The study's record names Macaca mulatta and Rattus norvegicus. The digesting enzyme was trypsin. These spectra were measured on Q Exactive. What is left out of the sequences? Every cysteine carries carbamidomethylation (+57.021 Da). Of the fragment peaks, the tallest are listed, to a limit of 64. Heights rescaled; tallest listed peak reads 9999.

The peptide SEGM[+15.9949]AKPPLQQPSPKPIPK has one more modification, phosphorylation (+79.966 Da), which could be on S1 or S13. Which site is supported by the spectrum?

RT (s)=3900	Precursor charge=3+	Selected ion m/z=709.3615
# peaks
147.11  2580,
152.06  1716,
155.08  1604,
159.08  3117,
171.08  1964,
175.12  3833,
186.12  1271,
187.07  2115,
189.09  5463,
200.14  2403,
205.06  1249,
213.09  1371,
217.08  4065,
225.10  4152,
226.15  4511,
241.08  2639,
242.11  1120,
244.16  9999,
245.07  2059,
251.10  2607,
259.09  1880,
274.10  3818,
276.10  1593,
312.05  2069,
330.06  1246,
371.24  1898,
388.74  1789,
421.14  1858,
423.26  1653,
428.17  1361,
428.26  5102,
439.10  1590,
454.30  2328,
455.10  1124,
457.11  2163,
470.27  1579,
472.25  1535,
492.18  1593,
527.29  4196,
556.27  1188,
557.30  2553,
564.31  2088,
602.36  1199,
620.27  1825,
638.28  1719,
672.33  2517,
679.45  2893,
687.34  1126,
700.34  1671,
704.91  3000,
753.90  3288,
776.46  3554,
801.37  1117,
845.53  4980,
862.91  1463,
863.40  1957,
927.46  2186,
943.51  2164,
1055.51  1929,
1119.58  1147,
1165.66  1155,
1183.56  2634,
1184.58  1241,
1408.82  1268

It sits on S13: SEGM[+15.9949]AKPPLQQPS[+79.9663]PKPIPK. The modification must be on S13, not on S1, to fit b2 at 217.08, b3 at 274.10 and y13^2 at 753.90.

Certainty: almost certain, 99%
Ion assignments: y1 at 147.11, int(EG-CO) at 159.08, int(EG) at 187.07, a2 at 189.09, int(AK) at 200.14, int(GM[+15.9949]) at 205.06, b2 at 217.08, y2-H2O at 226.15, y2 at 244.16, b3 at 274.10, int(GM[+15.9949]A) at 276.10, b4 at 421.14, y8-H3PO4^2 at 423.26, b5-CH4SO at 428.17, y4 at 454.30, y8^2 at 472.25, b5 at 492.18, b6-CH4SO at 556.27, int(PPLQQ) at 564.31, b6 at 620.27, y6 at 679.45, int(PS[+79.9663]PKPI) at 700.34, y13-H3PO4^2 at 704.91, y13^2 at 753.90, y8-H3PO4 at 845.53, b9 at 927.46, y8 at 943.51, b10 at 1055.51, b11-CH4SO at 1119.58, b11 at 1183.56, y13-H3PO4 at 1408.82